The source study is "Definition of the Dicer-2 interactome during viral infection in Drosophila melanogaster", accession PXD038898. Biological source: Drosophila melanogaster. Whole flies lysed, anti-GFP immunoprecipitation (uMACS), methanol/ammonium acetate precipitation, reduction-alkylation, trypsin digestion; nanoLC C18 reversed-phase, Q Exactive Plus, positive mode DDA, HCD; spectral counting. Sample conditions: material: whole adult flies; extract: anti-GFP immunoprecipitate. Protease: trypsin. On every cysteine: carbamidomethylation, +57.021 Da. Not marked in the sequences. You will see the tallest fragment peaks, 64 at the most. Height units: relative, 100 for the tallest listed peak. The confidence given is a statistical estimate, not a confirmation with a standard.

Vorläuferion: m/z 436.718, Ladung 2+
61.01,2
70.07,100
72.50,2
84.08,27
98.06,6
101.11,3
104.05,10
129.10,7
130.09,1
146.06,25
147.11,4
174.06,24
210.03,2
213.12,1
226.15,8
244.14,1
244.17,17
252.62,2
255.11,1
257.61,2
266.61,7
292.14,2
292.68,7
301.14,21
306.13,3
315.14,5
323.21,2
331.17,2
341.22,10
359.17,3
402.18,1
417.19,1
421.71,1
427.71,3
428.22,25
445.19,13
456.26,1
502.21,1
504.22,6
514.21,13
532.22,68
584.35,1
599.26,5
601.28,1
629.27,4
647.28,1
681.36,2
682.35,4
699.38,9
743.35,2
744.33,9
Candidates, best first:
1. QQM[Oxidation]QPPK (medium)
Assignments:
61.01,2 (unknown)
70.07,100 (imm. P)
72.50,2 (unknown)
84.08,27 (imm. K-NH3)
98.06,6 (unknown)
101.11,3 (imm. K)
104.05,10 (imm. M)
129.10,7 (y(1)-H2O)
130.09,1 (y(1)-NH3)
146.06,25 (unknown)
147.11,4 (y(1))
174.06,24 (unknown)
210.03,2 (unknown)
213.12,1 (unknown)
226.15,8 (y(2)-H2O)
244.14,1 (unknown)
244.17,17 (y(2))
252.62,2 (unknown)
255.11,1 (unknown)
257.61,2 (unknown)
266.61,7 (unknown)
292.14,2 (unknown)
292.68,7 (unknown)
301.14,21 (unknown)
306.13,3 (unknown)
315.14,5 (unknown)
323.21,2 (y(3)-H2O)
331.17,2 (unknown)
341.22,10 (y(3))
359.17,3 (unknown)
402.18,1 (unknown)
417.19,1 (unknown)
421.71,1 (unknown)
427.71,3 (prec-H2O^2)
428.22,25 (unknown)
445.19,13 (unknown)
456.26,1 (unknown)
502.21,1 (unknown)
504.22,6 (a(4))
514.21,13 (b(4)-H2O)
532.22,68 (b(4))
584.35,1 (unknown)
599.26,5 (unknown)
601.28,1 (a(5))
629.27,4 (b(5))
647.28,1 (unknown)
681.36,2 (unknown)
682.35,4 (unknown)
699.38,9 (unknown)
743.35,2 (unknown)
744.33,9 (unknown)